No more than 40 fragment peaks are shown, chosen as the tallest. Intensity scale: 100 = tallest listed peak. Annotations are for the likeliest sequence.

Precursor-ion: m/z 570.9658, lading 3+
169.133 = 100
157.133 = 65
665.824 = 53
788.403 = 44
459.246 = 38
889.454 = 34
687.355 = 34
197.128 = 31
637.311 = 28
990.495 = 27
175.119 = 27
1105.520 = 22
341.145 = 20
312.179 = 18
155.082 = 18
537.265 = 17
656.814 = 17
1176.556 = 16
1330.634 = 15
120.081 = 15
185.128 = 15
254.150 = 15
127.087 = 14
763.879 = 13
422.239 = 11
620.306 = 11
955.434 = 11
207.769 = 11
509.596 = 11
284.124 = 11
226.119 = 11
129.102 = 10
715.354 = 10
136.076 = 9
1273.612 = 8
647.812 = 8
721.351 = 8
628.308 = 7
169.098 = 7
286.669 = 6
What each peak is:
y1 +R: 175.119
y2 +H: 312.179
y3 +F: 459.246
y4²⁺ +L: 286.669
y5 +D: 687.355
y6 +T: 788.403
y7 +T: 889.454
y8 +T: 990.495
y9 +D: 1105.520
y10 +A: 1176.556
y11 +P: 1273.612
y11²⁺: 637.311
y12 +G: 1330.634
y12²⁺: 665.824
y13²⁺ +V: 715.354
y14²⁺ +P: 763.879
b2 +AI: 185.128
y11-H2O²⁺: 628.308
y12-H2O²⁺: 656.814
a2: 157.133
int. GP-CO: 127.087
int. GP: 155.082
int. PA: 169.098
int. PV-CO: 169.133
int. PV: 197.128
int. GPA: 226.119
int. PVG: 254.150
int. PAD: 284.124
int. GPAD: 341.145
int. PVGPA: 422.239
int. PVGPAD: 537.265
F immonium: 120.081
Putative peptide: AIPVGPADTTTDLFHR - very strong, 99%
Intensity explained: 91%
Backbone bonds with an ion: 14 of 15
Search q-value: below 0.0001
Species: Amycolatopsis mediterranei
Order taken from the database: A1-I2

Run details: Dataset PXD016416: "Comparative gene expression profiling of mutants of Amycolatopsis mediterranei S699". The sample comes from Amycolatopsis mediterranei S699. Sample details: material: cells. Digestion enzyme: trypsin. Note that the instrument was Q Exactive.